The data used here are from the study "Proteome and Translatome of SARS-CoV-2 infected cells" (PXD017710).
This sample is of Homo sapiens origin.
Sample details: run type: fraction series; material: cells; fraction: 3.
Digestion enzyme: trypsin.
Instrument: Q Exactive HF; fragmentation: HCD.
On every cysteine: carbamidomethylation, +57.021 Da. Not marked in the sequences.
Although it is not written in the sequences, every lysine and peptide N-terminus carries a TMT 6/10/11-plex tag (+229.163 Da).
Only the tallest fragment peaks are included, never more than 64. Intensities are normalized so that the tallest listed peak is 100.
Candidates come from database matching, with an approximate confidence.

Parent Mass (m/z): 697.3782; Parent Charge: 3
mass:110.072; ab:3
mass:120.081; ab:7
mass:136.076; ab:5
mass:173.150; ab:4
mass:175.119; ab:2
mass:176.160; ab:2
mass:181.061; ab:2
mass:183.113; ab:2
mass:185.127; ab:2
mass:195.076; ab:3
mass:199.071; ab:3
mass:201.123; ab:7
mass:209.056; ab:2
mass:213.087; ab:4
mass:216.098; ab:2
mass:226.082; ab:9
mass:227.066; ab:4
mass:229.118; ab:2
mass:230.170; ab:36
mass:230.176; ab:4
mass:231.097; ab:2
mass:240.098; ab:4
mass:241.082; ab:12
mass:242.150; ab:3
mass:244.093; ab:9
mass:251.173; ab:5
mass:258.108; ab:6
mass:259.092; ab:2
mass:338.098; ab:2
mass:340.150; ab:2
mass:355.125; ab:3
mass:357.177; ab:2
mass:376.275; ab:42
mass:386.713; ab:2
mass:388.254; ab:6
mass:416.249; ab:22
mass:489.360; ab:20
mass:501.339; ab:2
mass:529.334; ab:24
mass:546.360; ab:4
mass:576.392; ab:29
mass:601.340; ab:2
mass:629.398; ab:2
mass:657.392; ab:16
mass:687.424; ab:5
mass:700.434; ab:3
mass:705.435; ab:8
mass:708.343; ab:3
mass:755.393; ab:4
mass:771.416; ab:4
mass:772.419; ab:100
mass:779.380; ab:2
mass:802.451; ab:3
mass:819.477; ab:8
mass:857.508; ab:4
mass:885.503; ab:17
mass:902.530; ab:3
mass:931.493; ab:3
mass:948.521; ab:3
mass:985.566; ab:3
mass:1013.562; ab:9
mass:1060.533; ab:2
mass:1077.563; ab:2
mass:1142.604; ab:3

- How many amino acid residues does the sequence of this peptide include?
  Residue count: 13.

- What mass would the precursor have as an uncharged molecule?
  Mass (neutral) 2089.113 Da, computed as (m/z − 1.00728) × 3.

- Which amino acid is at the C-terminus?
  The residue is lysine (K).

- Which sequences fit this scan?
  WLQDLQEENESLK, 99%

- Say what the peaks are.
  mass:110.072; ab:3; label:?
mass:120.081; ab:7; label:?
mass:136.076; ab:5; label:?
mass:173.150; ab:4; label:?
mass:175.119; ab:2; label:?
mass:176.160; ab:2; label:?
mass:181.061; ab:2; label:?
mass:183.113; ab:2; label:internal SL-H2O
mass:185.127; ab:2; label:?
mass:195.076; ab:3; label:?
mass:199.071; ab:3; label:?
mass:201.123; ab:7; label:internal SL
mass:209.056; ab:2; label:?
mass:213.087; ab:4; label:?
mass:216.098; ab:2; label:internal QD-CO
mass:226.082; ab:9; label:?
mass:227.066; ab:4; label:?
mass:229.118; ab:2; label:internal DL
mass:230.170; ab:36; label:whole tag
mass:230.176; ab:4; label:?
mass:231.097; ab:2; label:internal EE-CO
mass:240.098; ab:4; label:internal QE-H2O
mass:241.082; ab:12; label:internal EE-H2O
mass:242.150; ab:3; label:internal LQ
mass:244.093; ab:9; label:internal QD
mass:251.173; ab:5; label:?
mass:258.108; ab:6; label:internal QE
mass:259.092; ab:2; label:internal EE
mass:338.098; ab:2; label:?
mass:340.150; ab:2; label:?
mass:355.125; ab:3; label:?
mass:357.177; ab:2; label:internal LQD
mass:376.275; ab:42; label:y1
mass:386.713; ab:2; label:?
mass:388.254; ab:6; label:a1
mass:416.249; ab:22; label:b1
mass:489.360; ab:20; label:y2
mass:501.339; ab:2; label:a2
mass:529.334; ab:24; label:b2
mass:546.360; ab:4; label:?
mass:576.392; ab:29; label:y3
mass:601.340; ab:2; label:?
mass:629.398; ab:2; label:a3
mass:657.392; ab:16; label:b3
mass:687.424; ab:5; label:y4-H2O
mass:700.434; ab:3; label:?
mass:705.435; ab:8; label:y4
mass:708.343; ab:3; label:?
mass:755.393; ab:4; label:b4-NH3
mass:771.416; ab:4; label:?
mass:772.419; ab:100; label:b4
mass:779.380; ab:2; label:?
mass:802.451; ab:3; label:y5-NH3
mass:819.477; ab:8; label:y5
mass:857.508; ab:4; label:a5
mass:885.503; ab:17; label:b5
mass:902.530; ab:3; label:?
mass:931.493; ab:3; label:y6-NH3
mass:948.521; ab:3; label:y6
mass:985.566; ab:3; label:a6
mass:1013.562; ab:9; label:b6
mass:1060.533; ab:2; label:y7-NH3
mass:1077.563; ab:2; label:y7
mass:1142.604; ab:3; label:b7

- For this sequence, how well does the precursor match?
  Calculated m/z: 697.3772; error: +1.5 ppm.

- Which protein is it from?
  Kinectin (KTN1, Q86UP2), residues 896 to 908.